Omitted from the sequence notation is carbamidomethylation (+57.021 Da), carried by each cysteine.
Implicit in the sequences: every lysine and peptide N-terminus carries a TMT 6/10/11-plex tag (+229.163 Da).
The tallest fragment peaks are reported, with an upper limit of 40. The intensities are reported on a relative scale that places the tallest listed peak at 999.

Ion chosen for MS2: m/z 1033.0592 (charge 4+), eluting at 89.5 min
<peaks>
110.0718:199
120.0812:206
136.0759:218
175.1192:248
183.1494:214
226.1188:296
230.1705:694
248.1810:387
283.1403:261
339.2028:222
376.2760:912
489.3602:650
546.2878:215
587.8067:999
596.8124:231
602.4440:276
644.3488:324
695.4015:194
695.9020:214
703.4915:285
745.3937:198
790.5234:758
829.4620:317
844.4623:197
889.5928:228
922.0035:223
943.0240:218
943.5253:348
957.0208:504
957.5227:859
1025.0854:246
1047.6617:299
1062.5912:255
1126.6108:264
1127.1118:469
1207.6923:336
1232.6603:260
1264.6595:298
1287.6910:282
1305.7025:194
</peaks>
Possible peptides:
1. SGEEIVLYLRPGNPSAPIEM[+15.9949]AGPANLCGTVSTLLK (90%)
Chemical formula: C176[13C]8H304N44[15N]2O56S2 | Calculated mass: 4128.2005 Da | Mass error: +1.7 ppm | Cleavages seen: 14 of 34 | Neutral mass: 4128.208 Da
Explained peaks:
<peaks>
110.0718:199 [?]
120.0812:206 [?]
136.0759:218 [Imm-Y]
175.1192:248 [?]
183.1494:214 [?]
226.1188:296 [internal-AGP]
230.1705:694 [tag ion]
248.1810:387 [?]
283.1403:261 [internal-PAN]
339.2028:222 [?]
376.2760:912 [y(1)]
489.3602:650 [y(2)]
546.2878:215 [?]
587.8067:999 [?]
596.8124:231 [?]
602.4440:276 [y(3)]
644.3488:324 [?]
695.4015:194 [b(10)(2+)]
695.9020:214 [b(10)(2+) 13C]
703.4915:285 [y(4)]
745.3937:198 [b(5)]
790.5234:758 [y(5)]
829.4620:317 [b(13)(2+)]
844.4623:197 [b(6)]
889.5928:228 [y(6)]
922.0035:223 [?]
943.0240:218 [?]
943.5253:348 [?]
957.0208:504 [b(16)(2+)]
957.5227:859 [b(16)(2+) 13C]
1025.0854:246 [?]
1047.6617:299 [y(8)]
1062.5912:255 [?]
1126.6108:264 [b(19)(2+)]
1127.1118:469 [b(19)(2+) 13C]
1207.6923:336 [y(9)]
1232.6603:260 [?]
1264.6595:298 [?]
1287.6910:282 [?]
1305.7025:194 [?]
</peaks>

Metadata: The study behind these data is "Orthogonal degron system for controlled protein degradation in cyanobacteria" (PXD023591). Organism(s): Synechococcus elongatus PCC 7942 = FACHB-805. Sample details: strain: PCC 7942; method: TMT labelling, nanoLC-MS/MS Q Exactive HF-X, HCD DDA; mixed conditions: uninduced, 2 h induced, 4 h induced degron system (3 replicates each). Protease: trypsin.